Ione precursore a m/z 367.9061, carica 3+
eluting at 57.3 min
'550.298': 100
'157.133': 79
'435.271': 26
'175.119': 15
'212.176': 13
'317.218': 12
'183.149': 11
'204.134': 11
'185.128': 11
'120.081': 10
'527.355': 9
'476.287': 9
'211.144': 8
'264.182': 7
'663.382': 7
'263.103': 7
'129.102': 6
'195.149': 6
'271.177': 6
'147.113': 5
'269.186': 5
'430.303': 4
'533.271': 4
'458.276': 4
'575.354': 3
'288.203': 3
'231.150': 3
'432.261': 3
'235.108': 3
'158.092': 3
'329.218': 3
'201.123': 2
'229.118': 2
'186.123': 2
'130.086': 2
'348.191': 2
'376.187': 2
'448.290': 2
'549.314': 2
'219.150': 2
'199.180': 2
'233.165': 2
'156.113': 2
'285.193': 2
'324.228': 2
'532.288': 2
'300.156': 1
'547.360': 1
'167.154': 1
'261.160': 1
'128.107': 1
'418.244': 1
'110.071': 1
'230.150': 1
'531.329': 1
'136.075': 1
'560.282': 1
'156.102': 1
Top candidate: KTVFVPIIGK - confident
Precursor error: +0.6 ppm; Explained intensity: 21%; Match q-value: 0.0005; Observed mass: 1100.696 Da
Ion assignments: Imm-F 120.081 | y1-H2O 129.102 | y1-NH3 130.086 | y1 147.113 | y2-H2O 186.123 | y2 204.134 | b2 230.150 | y5²⁺ 264.182 | y3 317.218 | b3 329.218 | y4 430.303 | a4 448.290 | b4-H2O 458.276 | b4 476.287 | y5 527.355 | a5 547.360 | b5 575.354

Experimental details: Protein digestion was performed with trypsin. Fragmentation by HCD; spectra measured on Orbitrap Exploris 480.